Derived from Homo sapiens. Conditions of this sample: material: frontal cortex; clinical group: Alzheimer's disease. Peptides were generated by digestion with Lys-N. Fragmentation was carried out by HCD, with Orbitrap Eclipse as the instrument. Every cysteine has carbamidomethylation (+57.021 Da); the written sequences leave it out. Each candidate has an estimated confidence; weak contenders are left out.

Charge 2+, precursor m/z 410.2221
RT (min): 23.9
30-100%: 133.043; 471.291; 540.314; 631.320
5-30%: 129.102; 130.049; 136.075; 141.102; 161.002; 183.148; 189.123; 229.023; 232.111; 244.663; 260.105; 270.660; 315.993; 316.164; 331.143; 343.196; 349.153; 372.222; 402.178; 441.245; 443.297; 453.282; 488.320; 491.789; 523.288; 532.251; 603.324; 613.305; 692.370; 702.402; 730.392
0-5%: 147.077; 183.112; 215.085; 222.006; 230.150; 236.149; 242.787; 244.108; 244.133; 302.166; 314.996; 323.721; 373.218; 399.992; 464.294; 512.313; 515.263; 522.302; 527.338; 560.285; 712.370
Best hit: KTAAVCVA
Chance of being right: 99%
Also possible: none found
Modifications: only the fixed ones
Formula: C34H62N10O11S
Monoisotopic mass: 818.4320 Da
Cleavages seen: 5 of 7
Matched peaks:
- imm. C(cam), 133.043
- y2, 189.123
- b2, 230.150
- b5++, 236.149
- b6++, 316.164
- y3-H2O, 331.143
- internal TAAV, 343.196
- y3, 349.153
- b4, 372.222
- internal AAVC, 402.178
- a5, 443.297
- b5-H2O, 453.282
- b5, 471.291
- a6, 603.324
- b6-H2O, 613.305
- b6, 631.320
- b7, 730.392